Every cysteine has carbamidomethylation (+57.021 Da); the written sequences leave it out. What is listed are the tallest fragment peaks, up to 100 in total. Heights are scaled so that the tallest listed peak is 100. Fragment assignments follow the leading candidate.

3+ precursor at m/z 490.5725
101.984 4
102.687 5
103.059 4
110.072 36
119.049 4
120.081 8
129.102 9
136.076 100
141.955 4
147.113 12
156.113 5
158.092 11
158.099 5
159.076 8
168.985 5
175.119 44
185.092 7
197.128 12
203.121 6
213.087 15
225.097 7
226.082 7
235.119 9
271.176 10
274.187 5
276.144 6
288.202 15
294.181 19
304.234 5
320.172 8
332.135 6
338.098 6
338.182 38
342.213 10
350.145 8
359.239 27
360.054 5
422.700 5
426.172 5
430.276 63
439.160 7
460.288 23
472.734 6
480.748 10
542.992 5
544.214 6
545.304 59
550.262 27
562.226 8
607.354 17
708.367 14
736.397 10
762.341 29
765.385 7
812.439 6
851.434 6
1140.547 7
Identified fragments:
| m/z | ion |
|---|---|
| 175.12 | y1 |
| 288.20 | y2 |
| 359.24 | y3 |
| 430.28 | y4 |
| 545.30 | y5 |
| 708.37 | y6 |
| 338.18 | b3 |
| 550.26 | b5 |
| 762.34 | b7 |
| 158.09 | y1-NH3 |
| 271.18 | y2-NH3 |
| 342.21 | y3-NH3 |
| 320.17 | b3-H2O |
| 185.09 | int(PD-CO) |
| 213.09 | int(PD) |
| 235.12 | int(HP) |
| 350.15 | int(HPD) |
| 110.07 | imm H |
| 136.08 | imm Y |
Assignment: TVHPDPDYDAALR
How sure: 0.99
Mods: none
Formula: C64H96N18O22
Theoretical neutral mass: 1468.6947 Da
Precursor error: +0.7 ppm
Matched intensity: 65%
Cleavages seen: 8 of 12
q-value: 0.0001
Taxon: Sparus aurata
Precursor neutral mass: 1468.696 Da

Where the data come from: The sample was taken from Sparus aurata. The digest was prepared with trypsin. These spectra were measured on Q Exactive.